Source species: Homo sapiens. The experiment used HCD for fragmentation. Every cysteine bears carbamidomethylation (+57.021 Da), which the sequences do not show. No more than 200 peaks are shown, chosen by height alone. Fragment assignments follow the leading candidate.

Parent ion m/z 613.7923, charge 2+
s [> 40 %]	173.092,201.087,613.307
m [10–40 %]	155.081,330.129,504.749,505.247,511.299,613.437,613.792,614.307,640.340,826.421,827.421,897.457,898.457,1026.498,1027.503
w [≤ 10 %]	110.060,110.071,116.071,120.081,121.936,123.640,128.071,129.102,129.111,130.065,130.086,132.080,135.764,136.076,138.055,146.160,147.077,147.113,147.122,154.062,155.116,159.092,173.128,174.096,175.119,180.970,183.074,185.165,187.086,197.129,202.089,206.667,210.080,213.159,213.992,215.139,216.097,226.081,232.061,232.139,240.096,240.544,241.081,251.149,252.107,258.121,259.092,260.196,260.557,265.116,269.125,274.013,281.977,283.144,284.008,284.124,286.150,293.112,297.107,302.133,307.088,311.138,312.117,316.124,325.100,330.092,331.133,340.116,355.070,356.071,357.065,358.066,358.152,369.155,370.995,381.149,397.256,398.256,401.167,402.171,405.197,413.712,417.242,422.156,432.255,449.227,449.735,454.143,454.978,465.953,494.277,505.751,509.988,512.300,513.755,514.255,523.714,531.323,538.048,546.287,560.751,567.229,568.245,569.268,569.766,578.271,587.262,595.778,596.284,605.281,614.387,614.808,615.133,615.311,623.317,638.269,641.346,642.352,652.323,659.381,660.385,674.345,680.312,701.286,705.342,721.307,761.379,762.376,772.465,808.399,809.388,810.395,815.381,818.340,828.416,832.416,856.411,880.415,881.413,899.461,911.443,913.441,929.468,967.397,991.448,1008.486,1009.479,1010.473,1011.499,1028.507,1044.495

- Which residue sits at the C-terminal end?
  Lysine [K].

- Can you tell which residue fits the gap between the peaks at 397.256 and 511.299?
  The distance between the peaks is 114.043, which fits the residue mass of asparagine (N), 114.043.

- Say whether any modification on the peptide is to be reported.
  No, nothing to report.

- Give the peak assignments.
  y1 +K: 147.113
y2 +L: 260.196
y3 +H: 397.256
y4 +N: 511.299
y5 +E: 640.340
y6 +W: 826.421
y6++: 413.712
y7 +A: 897.457
y7++: 449.227
y8 +E: 1026.498
y8++: 513.755
y9++ +E: 578.271
b2 +AE: 201.087
b3 +E: 330.129
b4 +A: 401.167
b8: 967.397
y1-H2O: 129.102
y1-NH3: 130.086
y4-NH3: 494.277
y5-NH3: 623.317
y6-H2O: 808.399
y6-NH3: 809.388
y6-NH3++: 405.197
y8-H2O: 1008.486
y8-NH3: 1009.479
y8-H2O++: 504.749
y9-H2O++: 569.268
b2-H2O: 183.074
b3-H2O: 312.117
a2: 173.092
a3: 302.133
prec-NH3++: 605.281
prec++: 613.792
EE-H2O internal: 241.081
HL internal: 251.149
NH internal: 252.107
EE internal: 259.092
ENH internal: 381.149
WENH internal: 567.229
imm. H: 110.071
imm. W: 159.092
a2 isotope: 174.096
b2 isotope: 202.089
b3 isotope: 331.133
y3 isotope: 398.256
b4 isotope: 402.171
y8-H2O++ isotope: 505.247
y8-H2O++ 2nd isotope: 505.751
y4 isotope: 512.300
y8++ isotope: 514.255
y9-H2O++ isotope: 569.766
y5 isotope: 641.346
y5 2nd isotope: 642.352
y6-NH3 isotope: 810.395
y6 isotope: 827.421
y7 isotope: 898.457
y7 2nd isotope: 899.461
y8 isotope: 1027.503
y8 2nd isotope: 1028.507

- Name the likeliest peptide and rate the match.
  #1 AEEAWENHLK | 0.99

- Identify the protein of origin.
  Ubiquitin carboxyl-terminal hydrolase 15 (USP15, Q9Y4E8), residues 419 to 428.

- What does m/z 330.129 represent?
  The peak at m/z 330.129 belongs to b3, i.e. the first 3 residues (AEE), charge 1+.

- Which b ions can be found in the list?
  b2, b3, b4 and b8.